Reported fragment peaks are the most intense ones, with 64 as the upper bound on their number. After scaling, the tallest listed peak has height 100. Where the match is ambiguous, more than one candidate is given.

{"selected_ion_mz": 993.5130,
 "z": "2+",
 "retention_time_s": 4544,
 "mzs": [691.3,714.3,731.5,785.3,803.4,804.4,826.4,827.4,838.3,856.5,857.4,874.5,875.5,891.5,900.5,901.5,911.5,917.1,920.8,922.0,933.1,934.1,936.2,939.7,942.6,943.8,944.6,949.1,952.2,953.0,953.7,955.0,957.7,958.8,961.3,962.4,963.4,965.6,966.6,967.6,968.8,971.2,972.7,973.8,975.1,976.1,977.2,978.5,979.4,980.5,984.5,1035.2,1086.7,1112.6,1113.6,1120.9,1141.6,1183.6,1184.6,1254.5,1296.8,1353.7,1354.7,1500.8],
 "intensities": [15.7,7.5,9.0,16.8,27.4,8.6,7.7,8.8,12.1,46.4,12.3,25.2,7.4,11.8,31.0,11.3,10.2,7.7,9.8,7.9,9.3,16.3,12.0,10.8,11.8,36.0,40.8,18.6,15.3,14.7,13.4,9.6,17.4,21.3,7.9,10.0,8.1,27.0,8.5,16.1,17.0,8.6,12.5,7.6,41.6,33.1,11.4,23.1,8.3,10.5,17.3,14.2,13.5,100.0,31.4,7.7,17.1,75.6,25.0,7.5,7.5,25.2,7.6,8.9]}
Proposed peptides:
#1 TPDATFGIAPDPSVESILR - firm, 99%
Formula: C88H140N22O30
Theoretical neutral mass: 1985.0106 Da
Mass error: +0.4 ppm
Explained intensity: 43%
Backbone bonds with an ion: 6 of 18
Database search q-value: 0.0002
Measured neutral mass: 1985.011 Da
Order taken from the database: T1-T5, P10-D11, P12-R19
Peak annotations:
900.5	y8
1112.6	y10
1183.6	y11
1296.8	y12
1353.7	y13
1500.8	y14
874.5	b9
1086.7	b11
785.3	b8-H2O
856.5	b9-H2O
803.4	b8 or y7
984.5	precursor-H2O(2+)
857.4	b9-H2O 13C
875.5	b9 13C
901.5	y8 13C
1113.6	y10 13C
1184.6	y11 13C
1354.7	y13 13C

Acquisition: Peptides were produced with trypsin as the protease. Fragmentation: CID. Fragment masses are of low resolution, good to about 0.5 m/z.